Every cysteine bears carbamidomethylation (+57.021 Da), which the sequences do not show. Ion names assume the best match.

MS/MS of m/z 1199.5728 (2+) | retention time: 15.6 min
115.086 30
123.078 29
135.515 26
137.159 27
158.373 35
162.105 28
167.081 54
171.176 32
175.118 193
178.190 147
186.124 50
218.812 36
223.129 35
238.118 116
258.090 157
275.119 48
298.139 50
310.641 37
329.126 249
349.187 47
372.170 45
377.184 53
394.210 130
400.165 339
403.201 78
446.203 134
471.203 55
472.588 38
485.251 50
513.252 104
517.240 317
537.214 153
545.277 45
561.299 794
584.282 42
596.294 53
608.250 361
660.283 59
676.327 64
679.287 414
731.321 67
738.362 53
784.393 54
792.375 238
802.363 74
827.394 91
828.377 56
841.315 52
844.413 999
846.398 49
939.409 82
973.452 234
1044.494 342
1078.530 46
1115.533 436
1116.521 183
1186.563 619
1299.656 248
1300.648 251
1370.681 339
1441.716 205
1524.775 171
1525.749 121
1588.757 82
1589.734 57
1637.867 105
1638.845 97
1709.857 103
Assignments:
175.118 y1
258.090 int PC
298.139 b3
329.126 int APC
377.184 b4-H2O
400.165 int APCA
403.201 int AALM[Oxidation]
537.214 b5-H2O
561.299 y5
608.250 b6-H2O
660.283 int PCAALM[Oxidation]
676.327 y6
679.287 b7-H2O
792.375 b8-H2O
827.394 y8-NH3
844.413 y8
939.409 b9-H2O
973.452 y9
1044.494 y10
1115.533 y11
1186.563 y12
1299.656 y13
1370.681 y14
1441.716 y15
1588.757 y16
Top candidate: EPAPCAALM[Oxidation]AALAAAEPADSGLER, 0.99
Modifications: oxidation on M9
Theoretical neutral mass: 2397.1304 Da
Explained intensity: 67%
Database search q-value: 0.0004
Precursor neutral mass: 2397.131 Da
Order not shown by the fragments: E1-A3, P4-L8, P17-A18, S20-E23

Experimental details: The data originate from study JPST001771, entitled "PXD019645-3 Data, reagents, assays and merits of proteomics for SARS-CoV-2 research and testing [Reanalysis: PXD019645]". Sample details: material: cells. The protein sample was treated with trypsin for digestion. The mass spectrometer was Orbitrap Fusion Lumos.